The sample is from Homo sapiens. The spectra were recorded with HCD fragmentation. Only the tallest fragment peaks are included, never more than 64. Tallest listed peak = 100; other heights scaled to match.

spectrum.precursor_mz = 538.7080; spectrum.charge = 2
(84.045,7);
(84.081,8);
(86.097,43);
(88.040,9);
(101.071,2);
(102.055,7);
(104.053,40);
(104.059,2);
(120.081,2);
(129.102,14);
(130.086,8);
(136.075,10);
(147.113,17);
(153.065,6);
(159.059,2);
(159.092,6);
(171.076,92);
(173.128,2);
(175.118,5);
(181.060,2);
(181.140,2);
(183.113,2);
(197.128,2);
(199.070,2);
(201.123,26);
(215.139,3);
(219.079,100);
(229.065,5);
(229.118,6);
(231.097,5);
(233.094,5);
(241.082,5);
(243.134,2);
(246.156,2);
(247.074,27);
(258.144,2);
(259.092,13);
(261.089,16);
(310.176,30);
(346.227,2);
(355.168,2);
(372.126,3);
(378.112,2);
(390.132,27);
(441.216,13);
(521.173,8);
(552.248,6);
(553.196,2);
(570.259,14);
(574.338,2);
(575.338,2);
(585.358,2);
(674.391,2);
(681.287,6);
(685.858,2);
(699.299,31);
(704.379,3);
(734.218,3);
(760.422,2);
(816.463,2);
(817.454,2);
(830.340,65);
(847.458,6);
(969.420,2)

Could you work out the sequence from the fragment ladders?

With a charge of 2+, the precursor at m/z 538.7080 amounts to 1075.401 Da as a neutral molecule.

y series, C-terminal residue first, counted from water plus a proton (19.018):
y1 147.113: +128.095 = K
y2 310.176: +163.063 = Y
y3 441.216: +131.040 = M
y4 570.259: +129.043 = E
y5 699.299: +129.040 = E
y6 830.340: +131.041 = M
Remaining mass between the last y ion and MH+: 246.07 = a gap that fits D + M (order open)

b series, read from the N-terminus, starting from a proton (1.007):
b2 247.074: +246.067 = a gap that fits D + M (order open)
b3 378.112: +131.038 = M

Sequence with mass gaps: <gap 246.067>MEEMYK.

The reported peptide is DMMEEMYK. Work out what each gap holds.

The gap of 246.067 is DM, calculated 246.067.
The peptide's calculated mass is 1075.402 Da.

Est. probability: 99%
Peak annotations: imm E-H2O (84.05) | imm K-NH3 (84.08) | a1 (88.04) | imm E (102.06) | imm M (104.05) | y1-H2O (129.10) | y1-NH3 (130.09) | imm Y (136.08) | y1 (147.11) | a2 (219.08) | b2-H2O (229.07) | int. EE-CO (231.10) | int. ME-CO (233.09) | int. EE-H2O (241.08) | b2 (247.07) | int. EE (259.09) | int. ME (261.09) | y2 (310.18) | b3 (378.11) | int. MEE (390.13) | y3 (441.22) | int. MMEE (521.17) | y4-H2O (552.25) | int. EEMY (553.20) | y4 (570.26) | y5-H2O (681.29) | y5 (699.30) | y6 (830.34)